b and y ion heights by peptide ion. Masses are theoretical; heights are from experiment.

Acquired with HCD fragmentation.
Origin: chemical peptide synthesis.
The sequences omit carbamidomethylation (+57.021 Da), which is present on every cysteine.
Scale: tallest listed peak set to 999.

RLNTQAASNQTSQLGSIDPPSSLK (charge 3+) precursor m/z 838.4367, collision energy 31
147.113(30) "y1"
342.693(30) "b6 2+"
347.229(30) "y3"
378.212(20) "b7 2+"
384.235(30) "b3"
434.261(10) "y4"
478.749(10) "b9 2+"
485.283(20) "b4"
531.314(70) "y5"
542.778(80) "b10 2+"
593.302(80) "b11 2+"
613.342(90) "b5"
628.366(999) "y6"
636.818(20) "b12 2+"
684.379(110) "b6"
743.393(60) "y7"
755.416(190) "b7"
757.390(50) "b14 2+"
829.416(10) "b16 2+"
842.448(110) "b8"
856.477(30) "y8"
943.509(40) "y9"
956.491(90) "b9"
1000.531(190) "y10"
1040.525(10) "b20 2+"
1084.549(90) "b10"
1113.615(70) "y11"
1185.597(40) "b11"
1272.629(30) "b12"
1328.706(20) "y13"
1400.688(30) "b13"

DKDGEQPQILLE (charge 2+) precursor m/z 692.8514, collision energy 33
148.060(490) "y1"
244.129(110) "b2"
261.145(999) "y2"
359.156(80) "b3"
374.229(70) "y3"
385.669(60) "b7 2+"
416.178(70) "b4"
449.699(350) "b8 2+"
506.241(280) "b9 2+"
545.220(100) "b5"
673.279(579) "b6"
712.424(90) "y6"
770.332(30) "b7"
898.390(519) "b8"
1011.474(480) "b9"
1124.558(310) "b10"

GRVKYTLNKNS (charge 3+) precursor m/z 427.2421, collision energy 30
106.050(330) "y1"
214.130(287) "b2"
220.093(138) "y2"
221.150(128) "b4 2+"
302.682(648) "b5 2+"
313.198(234) "b3"
348.188(181) "y3"
353.206(128) "b6 2+"
441.293(999) "b4"
462.231(414) "y4"
466.769(96) "b8 2+"
530.817(574) "b9 2+"
575.315(330) "y5"
587.838(223) "b10 2+"
604.357(287) "b5"
676.362(244) "y6"
705.404(117) "b6"
818.488(117) "b7"
932.531(170) "b8"

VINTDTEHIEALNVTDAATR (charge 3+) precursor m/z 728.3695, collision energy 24
175.119(20) "y1"
213.160(340) "b2"
276.167(20) "y2"
327.203(70) "b3"
347.204(30) "y3"
367.196(10) "y7 2+"
418.241(80) "y4"
424.217(20) "y8 2+"
428.250(20) "b4"
480.759(20) "y9 2+"
533.268(120) "y5"
543.277(10) "b5"
576.780(30) "b10 2+"
612.299(110) "b11 2+"
634.315(450) "y6"
668.841(50) "b12 2+"
705.870(30) "y13 2+"
725.862(150) "b13 2+"
733.384(130) "y7"
775.396(90) "b14 2+"
820.916(50) "y15 2+"
825.920(10) "b15 2+"
847.427(200) "y8"
878.429(100) "y16 2+"
928.953(150) "y17 2+"
960.511(30) "y9"
985.974(999) "y18 2+"
1031.548(30) "y10"
1042.516(70) "y19 2+"
1152.553(20) "b10"
1160.591(40) "y11"
1223.590(60) "b11"
1273.675(10) "y12"
1336.674(40) "b12"
1450.717(20) "b13"

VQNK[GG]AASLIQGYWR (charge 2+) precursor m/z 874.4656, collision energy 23
175.119(270) "y1"
228.134(220) "b2"
361.198(390) "y2"
581.283(509) "y4"
584.315(340) "b4"
655.352(300) "b5"
703.881(240) "y11 2+"
709.342(799) "y5"
726.389(460) "b6"
760.902(999) "y12 2+"
822.426(539) "y6"
824.931(260) "y13 2+"
926.505(490) "b8"
935.510(280) "y7"
1022.542(779) "y8"
1039.589(559) "b9"
1093.579(809) "y9"
1164.616(849) "y10"
1167.648(330) "b10"
1520.797(280) "y12"

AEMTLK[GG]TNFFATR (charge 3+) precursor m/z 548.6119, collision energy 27
175.119(120) "y1"
201.087(999) "b2"
247.640(40) "y4 2+"
276.167(160) "y2"
321.174(50) "y5 2+"
332.127(110) "b3"
347.204(649) "y3"
433.175(90) "b4"
494.272(999) "y4"
546.259(60) "b5"
549.788(509) "y8 2+"
606.330(440) "y9 2+"
641.341(589) "y5"
656.854(390) "y10 2+"
684.834(40) "b11 2+"
722.374(659) "y11 2+"
755.383(350) "y6"
786.896(40) "y12 2+"
788.397(70) "b6"
856.431(669) "y7"
889.445(40) "b7"
1098.569(210) "y8"
1150.556(50) "b9"
1211.653(40) "y9"

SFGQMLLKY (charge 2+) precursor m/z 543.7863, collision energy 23
182.081(370) "y1"
235.108(470) "b2"
292.129(60) "b3"
310.176(440) "y2"
420.188(80) "b4"
423.260(150) "y3"
426.736(30) "y7 2+"
453.249(110) "b8 2+"
500.270(90) "y8 2+"
536.344(110) "y4"
551.228(70) "b5"
664.312(110) "b6"
667.385(170) "y5"
777.396(280) "b7"
795.443(60) "y6"
852.465(999) "y7"
905.491(160) "b8"
999.533(20) "y8"

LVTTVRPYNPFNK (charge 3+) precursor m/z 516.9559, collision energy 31
147.113(40) "y1"
213.160(140) "b2"
261.156(100) "y2"
408.224(10) "y3"
505.277(90) "y4"
567.806(50) "y9 2+"
618.330(110) "y10 2+"
619.320(30) "y5"
668.854(999) "y11 2+"
718.388(160) "y12 2+"
879.436(20) "y7"

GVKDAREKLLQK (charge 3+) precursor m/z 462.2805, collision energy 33
147.113(779) "y1"
157.097(200) "b2"
275.171(140) "y2"
388.255(100) "y3"
400.219(260) "b4"
442.751(80) "b8 2+"
493.311(739) "y8 2+"
499.293(250) "b9 2+"
501.340(60) "y4"
550.825(669) "y9 2+"
555.835(140) "b10 2+"
614.872(999) "y10 2+"
619.864(110) "b11 2+"

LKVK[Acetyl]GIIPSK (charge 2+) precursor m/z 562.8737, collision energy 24
147.113(110) "y1"
234.145(80) "y2"
242.186(370) "b2"
331.198(999) "y3"
341.255(100) "b3"
442.284(90) "y8 2+"
444.282(160) "y4"
506.332(310) "y9 2+"
511.360(130) "b4"
614.387(250) "y6"
681.466(200) "b6"
784.493(300) "y7"
794.550(909) "b7"
883.561(749) "y8"
978.635(90) "b9"

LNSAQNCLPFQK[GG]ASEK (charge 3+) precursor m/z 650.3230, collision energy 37
147.113(110) "y1"
228.134(220) "b2"
276.155(40) "y2"
315.166(80) "b3"
363.187(120) "y3"
386.203(40) "b4"
434.225(160) "y4"
514.262(70) "b5"
524.775(140) "y8 2+"
628.305(60) "b6"
676.362(310) "y5"
804.421(180) "y6"
951.489(190) "y7"
1048.542(999) "y8"
1161.626(90) "y9"
1321.657(50) "y10"
1435.700(40) "y11"

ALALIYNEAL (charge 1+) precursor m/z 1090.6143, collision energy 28
185.128(70) "b2"
256.166(420) "b3"
332.182(30) "y3"
369.250(999) "b4"
446.225(30) "y4"
482.334(370) "b5"
609.288(90) "y5"
645.397(120) "b6"
722.372(30) "y6"
759.440(40) "b7"
835.456(10) "y7"
888.483(190) "b8"
959.520(50) "b9"